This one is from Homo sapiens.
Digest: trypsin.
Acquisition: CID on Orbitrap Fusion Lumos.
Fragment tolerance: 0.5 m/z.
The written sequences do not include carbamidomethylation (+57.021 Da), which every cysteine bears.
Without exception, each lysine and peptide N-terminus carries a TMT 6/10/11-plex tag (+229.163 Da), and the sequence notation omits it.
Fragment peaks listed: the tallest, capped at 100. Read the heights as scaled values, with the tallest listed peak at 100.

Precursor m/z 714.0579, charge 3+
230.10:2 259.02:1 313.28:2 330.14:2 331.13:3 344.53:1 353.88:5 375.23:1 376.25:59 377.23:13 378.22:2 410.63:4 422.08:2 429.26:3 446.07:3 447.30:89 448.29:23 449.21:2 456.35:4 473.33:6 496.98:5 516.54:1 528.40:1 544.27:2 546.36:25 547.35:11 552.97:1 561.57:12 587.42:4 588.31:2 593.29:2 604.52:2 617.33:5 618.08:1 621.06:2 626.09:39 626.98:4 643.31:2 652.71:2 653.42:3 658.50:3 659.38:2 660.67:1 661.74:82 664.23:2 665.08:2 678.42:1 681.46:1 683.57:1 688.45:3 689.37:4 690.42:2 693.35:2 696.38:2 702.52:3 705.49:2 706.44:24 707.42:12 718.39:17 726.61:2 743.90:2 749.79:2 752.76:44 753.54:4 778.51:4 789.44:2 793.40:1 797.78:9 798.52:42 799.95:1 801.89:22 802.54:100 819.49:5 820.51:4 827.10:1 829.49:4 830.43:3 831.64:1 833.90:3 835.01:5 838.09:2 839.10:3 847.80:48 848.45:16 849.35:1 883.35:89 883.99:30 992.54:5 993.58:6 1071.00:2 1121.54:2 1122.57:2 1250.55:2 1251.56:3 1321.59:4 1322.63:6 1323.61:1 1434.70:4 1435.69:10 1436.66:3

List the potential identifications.
1. LIMAGNYEEALCVAK (confident)

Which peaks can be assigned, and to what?
353.88: y4++
376.25: y1
377.23: y1 13C
429.26: y2-H2O
447.30: y2
448.29: y2 13C
456.35: b2
496.98: b7++
546.36: y3
547.35: y3 13C
561.57: b8++
587.42: b3
626.09: b9++
658.50: b4
661.74: b10++
688.45: y4-H2O
689.37: y4-NH3
690.42: y4-NH3 13C
706.44: y4
707.42: y4 13C
797.78: b12++
802.54: y5-NH3
819.49: y5
829.49: b6
830.43: b6 13C
847.80: b13++
883.35: b14++
992.54: b7
1250.55: b9
1321.59: b10
1434.70: b11

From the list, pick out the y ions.
y1, y2, y3, y4 and y5.

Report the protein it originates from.
Methionine synthase (MTR, Q99707), residues 389 to 403.